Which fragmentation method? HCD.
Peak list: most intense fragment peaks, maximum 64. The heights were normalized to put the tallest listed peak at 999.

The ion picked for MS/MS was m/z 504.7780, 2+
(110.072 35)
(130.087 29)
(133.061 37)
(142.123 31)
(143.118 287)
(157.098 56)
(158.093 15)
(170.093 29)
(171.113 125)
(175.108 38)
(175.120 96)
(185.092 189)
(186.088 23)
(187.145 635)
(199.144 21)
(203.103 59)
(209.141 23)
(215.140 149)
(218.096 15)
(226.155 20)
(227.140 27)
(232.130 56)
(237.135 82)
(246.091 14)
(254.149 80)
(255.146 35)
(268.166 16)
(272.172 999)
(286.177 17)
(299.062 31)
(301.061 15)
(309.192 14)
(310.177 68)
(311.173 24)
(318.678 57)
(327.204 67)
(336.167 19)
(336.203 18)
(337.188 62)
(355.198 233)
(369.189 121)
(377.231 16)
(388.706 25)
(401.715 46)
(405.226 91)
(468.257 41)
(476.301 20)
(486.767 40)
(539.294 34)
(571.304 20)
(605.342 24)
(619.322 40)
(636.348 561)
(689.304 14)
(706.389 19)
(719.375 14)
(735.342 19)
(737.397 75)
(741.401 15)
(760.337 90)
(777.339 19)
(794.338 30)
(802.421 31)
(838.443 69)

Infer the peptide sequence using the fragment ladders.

Taking the precursor at m/z 504.7780 with its charge of 2+, we get a neutral mass of 1007.541 Da.

y series (read from the C-terminus; start 19.018, water plus a proton):
y1 133.061: +114.043 = N
y2 232.130: +99.069 = V
y3 369.189: +137.059 = H
y4 468.257: +99.068 = V
y5 539.294: +71.037 = A
y6 636.348: +97.054 = P
y7 737.397: +101.049 = T
y8 838.443: +101.046 = T
Intact peptide (MH+) less the final y ion: 170.11 = maybe A + V, or G + L/I; order not shown

What the steps support is <170.11>TTPAVHVN; they leave the rest open.

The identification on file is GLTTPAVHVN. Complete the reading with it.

- GL: calculated 170.106, observed 170.11
Peptide mass: 1007.540 Da (calculated).

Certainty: very strong
Annotated peaks: 110.072 = immonium H, 133.061 = y1, 143.118 = a2, 171.113 = b2, 232.130 = y2, 254.149 = b3-H2O, 268.166 = int PAV, 318.678 = y6^2, 336.203 = int VHV, 355.198 = b4-H2O, 369.189 = y3, 405.226 = int PAVH, 468.257 = y4, 539.294 = y5, 619.322 = y6-NH3, 636.348 = y6, 737.397 = y7, 838.443 = y8